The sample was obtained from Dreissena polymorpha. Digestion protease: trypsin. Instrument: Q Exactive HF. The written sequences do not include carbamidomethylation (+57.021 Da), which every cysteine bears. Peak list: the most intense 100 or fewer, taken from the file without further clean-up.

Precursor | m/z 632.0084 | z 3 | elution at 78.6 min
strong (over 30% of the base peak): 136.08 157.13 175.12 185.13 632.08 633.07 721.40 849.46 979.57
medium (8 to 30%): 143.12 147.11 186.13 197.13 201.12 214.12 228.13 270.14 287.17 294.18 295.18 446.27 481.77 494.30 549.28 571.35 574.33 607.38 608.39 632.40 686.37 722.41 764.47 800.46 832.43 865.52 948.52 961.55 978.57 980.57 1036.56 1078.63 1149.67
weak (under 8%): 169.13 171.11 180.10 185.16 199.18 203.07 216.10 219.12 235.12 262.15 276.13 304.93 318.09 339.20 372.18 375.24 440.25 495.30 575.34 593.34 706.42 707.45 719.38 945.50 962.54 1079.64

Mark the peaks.
175.12	y1
201.12	a2
262.15	y2
339.20	b3-H2O
375.24	y3
446.27	y4
571.35	b5
574.33	y5
686.37	b6
721.40	y6
722.41	y6 isotope
832.43	y7-NH3
849.46	y7
948.52	y8

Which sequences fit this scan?
1. DLKLTDIM(+15.99)VQFQALSR | 99%

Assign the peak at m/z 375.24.
The peak at m/z 375.24 is the ion y3, which here means the last 3 residues (LSR), charge 1+.